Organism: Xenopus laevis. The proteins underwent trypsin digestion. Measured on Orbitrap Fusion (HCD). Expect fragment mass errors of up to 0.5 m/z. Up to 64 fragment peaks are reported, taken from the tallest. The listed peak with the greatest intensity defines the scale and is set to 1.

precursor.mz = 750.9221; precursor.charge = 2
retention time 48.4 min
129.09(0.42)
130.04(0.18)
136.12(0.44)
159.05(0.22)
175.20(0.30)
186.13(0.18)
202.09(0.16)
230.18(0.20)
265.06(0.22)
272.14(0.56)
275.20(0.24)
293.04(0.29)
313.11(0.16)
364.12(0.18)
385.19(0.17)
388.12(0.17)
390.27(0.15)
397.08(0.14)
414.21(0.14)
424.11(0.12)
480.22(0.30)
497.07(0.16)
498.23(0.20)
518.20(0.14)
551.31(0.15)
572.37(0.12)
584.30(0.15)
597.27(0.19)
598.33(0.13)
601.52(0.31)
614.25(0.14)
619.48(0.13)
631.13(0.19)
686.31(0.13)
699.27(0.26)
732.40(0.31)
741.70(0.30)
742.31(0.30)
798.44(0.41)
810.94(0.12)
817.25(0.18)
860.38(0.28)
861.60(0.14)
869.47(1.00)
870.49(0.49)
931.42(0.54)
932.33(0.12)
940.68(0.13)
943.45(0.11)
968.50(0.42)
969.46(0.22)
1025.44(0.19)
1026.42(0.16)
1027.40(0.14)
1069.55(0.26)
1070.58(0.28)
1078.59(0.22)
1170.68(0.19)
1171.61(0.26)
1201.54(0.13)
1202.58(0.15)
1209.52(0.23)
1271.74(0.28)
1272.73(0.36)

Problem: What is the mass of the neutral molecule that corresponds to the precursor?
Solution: M = (m/z − 1.00728) × 2 = 1499.830 Da.

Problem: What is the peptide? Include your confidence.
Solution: QTTTTVAVTNVIPR
Certainty: 99%

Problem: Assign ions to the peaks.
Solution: y1 175.20 | a2 202.09 | b2 230.18 | y2 272.14 | b3-H2O 313.11 | y3 385.19 | b4-H2O 414.21 | y5 598.33 | b6-H2O 614.25 | b7-NH3 686.31 | y6 699.27 | precursor-H2O++ 741.70 | y7 798.44 | y8 869.47 | y8 isotope 870.49 | y9 968.50 | y9 isotope 969.46 | y10 1069.55 | y11 1170.68 | y12 1271.74

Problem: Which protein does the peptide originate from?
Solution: LOC100137672 protein (LOC100137672, A9UM14), residues 136 to 149; the same sequence is also encoded elsewhere (other genes: 1).

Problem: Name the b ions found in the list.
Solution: b2.

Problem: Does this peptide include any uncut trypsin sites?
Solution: Count: 0.

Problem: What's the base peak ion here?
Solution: The identity of the m/z 869.47 peak is y8: the last 8 residues (AVTNVIPR), charge 1+.